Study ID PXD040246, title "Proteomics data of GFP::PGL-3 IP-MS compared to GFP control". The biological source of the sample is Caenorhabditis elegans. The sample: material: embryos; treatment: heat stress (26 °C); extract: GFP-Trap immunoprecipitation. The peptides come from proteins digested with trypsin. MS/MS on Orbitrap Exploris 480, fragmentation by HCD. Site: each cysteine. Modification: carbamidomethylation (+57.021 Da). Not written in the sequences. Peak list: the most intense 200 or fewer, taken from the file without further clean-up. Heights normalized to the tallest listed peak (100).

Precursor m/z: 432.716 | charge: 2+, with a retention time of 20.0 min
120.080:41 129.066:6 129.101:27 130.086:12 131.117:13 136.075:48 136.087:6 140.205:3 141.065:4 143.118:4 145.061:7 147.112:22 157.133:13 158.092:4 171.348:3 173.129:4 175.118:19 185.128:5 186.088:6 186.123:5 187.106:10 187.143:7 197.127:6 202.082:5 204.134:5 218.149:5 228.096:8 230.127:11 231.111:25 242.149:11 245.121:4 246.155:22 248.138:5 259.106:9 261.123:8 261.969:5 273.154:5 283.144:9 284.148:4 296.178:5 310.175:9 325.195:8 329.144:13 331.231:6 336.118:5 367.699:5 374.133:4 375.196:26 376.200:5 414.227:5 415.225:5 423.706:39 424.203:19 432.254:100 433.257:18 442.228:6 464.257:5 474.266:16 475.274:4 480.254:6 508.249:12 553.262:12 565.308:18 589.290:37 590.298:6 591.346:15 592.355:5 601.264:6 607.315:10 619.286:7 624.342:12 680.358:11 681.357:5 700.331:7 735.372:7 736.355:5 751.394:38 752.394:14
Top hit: QFDVEAR (0.99)
Modifications: none | Theoretical neutral mass: 863.4137 Da | Bonds covered: 6 of 6 | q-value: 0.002 | From protein: C2H2-type domain-containing protein (CELE_T20F7.1, O02169) | Neutral mass: 863.417 Da
Annotated peaks: 175.118 -> y1, 246.155 -> y2, 375.196 -> y3, 474.266 -> y4, 589.290 -> y5, 736.355 -> y6, 158.092 -> y1-NH3, 259.106 -> b2-NH3, 374.133 -> b3-NH3, 248.138 -> a2, 423.706 -> parent-H2O^2, 120.080 -> imm. F, 376.200 -> y3 iso1, 590.298 -> y5 iso1